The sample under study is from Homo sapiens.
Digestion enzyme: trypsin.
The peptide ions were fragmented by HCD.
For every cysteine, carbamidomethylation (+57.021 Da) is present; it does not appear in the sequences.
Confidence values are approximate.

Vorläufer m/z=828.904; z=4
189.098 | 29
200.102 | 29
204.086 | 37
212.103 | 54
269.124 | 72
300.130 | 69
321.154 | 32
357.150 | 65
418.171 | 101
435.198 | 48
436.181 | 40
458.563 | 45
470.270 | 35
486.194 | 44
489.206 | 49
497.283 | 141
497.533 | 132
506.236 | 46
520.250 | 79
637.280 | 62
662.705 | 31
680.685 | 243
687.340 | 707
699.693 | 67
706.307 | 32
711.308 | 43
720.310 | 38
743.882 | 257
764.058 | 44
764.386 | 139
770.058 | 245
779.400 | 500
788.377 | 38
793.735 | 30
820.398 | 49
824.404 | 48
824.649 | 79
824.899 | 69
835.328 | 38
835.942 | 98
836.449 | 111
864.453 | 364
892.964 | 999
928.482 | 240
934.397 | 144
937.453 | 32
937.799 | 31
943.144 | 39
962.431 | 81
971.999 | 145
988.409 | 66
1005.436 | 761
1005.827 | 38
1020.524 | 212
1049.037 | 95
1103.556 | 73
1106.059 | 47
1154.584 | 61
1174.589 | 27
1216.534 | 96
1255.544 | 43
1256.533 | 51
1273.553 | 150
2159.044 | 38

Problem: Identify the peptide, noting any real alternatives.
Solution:
#1 [+43.0058]-GAQGEPHDVAPNGPSAGGLAIPQSSSSSSRPPTR (firm)

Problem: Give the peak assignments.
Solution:
- 892.964: y(18)^2+
- 1005.436: b(10)
- 687.340: y(13)^2+
- 779.400: y(15)^2+
- 864.453: y(17)^2+
- 743.882: y(14)^2+
- 770.058: y(24)^3+
- 680.685: y(21)^3+
- 928.482: y(19)^2+
- 1020.524: y(21)^2+
- 1273.553: b(13)
- 971.999: y(20)^2+
- 934.397: b(9)
- 836.449: y(16)^2+ isotope
- 418.171: b(8)^2+
- 835.942: y(16)^2+
- 1216.534: b(12)
- 1049.037: y(22)^2+
- 824.649: p-NH3^4+
- 520.250: internal-PHDVA
- 269.124: internal-PNG
- 824.899: p-NH3^4+ isotope
- 300.130: b(3)
- 699.693: y(22)^3+
- 988.409: b(10)-NH3
- 357.150: b(4)
- 637.280: b(13)^2+
- 1154.584: y(24)^2+
- 212.103: internal-PN
- 1256.533: b(13)-NH3
- 824.404: p-H2O^4+
- 1106.059: y(23)^2+
- 458.563: y(13)^3+
- 486.194: b(5)
- 1255.544: b(13)-H2O
- 943.144: y(29)^3+
- 720.310: b(7)
- 835.328: b(8)
- 470.270: y(4)
- 793.735: y(25)^3+
- 200.102: internal-AQ

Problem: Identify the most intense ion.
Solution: Peak m/z 892.964 -> y(18)^2+: the last 18 residues (GGLAIPQSSSSSSRPPTR), charge 2+.